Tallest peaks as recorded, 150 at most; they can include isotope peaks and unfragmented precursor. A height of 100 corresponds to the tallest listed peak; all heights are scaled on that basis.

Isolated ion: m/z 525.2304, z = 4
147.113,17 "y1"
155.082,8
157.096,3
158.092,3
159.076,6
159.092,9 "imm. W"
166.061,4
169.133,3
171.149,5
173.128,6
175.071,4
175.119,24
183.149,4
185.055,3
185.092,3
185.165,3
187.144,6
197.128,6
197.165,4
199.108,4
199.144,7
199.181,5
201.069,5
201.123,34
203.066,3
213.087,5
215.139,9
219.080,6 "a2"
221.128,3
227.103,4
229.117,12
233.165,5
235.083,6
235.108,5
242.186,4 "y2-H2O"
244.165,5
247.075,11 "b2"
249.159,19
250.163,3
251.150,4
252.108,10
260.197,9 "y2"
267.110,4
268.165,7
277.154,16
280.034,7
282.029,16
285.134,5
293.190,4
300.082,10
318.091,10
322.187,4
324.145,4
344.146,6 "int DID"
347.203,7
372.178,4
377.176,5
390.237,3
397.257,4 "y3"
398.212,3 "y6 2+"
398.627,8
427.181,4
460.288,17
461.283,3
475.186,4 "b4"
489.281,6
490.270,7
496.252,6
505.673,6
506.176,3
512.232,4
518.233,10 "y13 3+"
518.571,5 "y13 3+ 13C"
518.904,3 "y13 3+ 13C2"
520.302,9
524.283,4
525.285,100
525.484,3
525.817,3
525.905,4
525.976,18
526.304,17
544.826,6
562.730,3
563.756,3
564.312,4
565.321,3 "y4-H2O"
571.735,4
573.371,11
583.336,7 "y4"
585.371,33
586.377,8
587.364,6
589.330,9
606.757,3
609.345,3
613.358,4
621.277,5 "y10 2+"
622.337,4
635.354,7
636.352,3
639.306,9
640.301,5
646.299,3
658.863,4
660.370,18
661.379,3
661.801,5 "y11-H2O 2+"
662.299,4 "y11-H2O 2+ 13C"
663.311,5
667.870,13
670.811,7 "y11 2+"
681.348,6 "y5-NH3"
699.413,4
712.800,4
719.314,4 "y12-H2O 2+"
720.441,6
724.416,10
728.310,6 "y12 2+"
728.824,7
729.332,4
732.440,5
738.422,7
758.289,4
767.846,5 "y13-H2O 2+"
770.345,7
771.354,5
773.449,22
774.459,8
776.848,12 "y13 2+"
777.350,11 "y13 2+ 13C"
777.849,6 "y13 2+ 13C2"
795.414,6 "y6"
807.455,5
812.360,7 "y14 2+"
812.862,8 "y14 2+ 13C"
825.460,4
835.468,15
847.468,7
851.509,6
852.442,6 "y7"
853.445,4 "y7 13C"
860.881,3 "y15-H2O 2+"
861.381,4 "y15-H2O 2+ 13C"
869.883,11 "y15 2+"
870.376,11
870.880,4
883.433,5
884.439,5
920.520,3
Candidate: MDIDAPDVDVHGPDWHLK with a calcium ion in place of two protons (+37.947 Da) (unlocalised)
Estimated confidence: good, 90%
Also possible: none found
Protein: Neuroblast differentiation-associated protein AHNAK (AHNAK, Q09666)

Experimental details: The study covers Homo sapiens and Mus musculus. The protein sample was treated with trypsin for digestion. Instrument for these spectra: Q Exactive.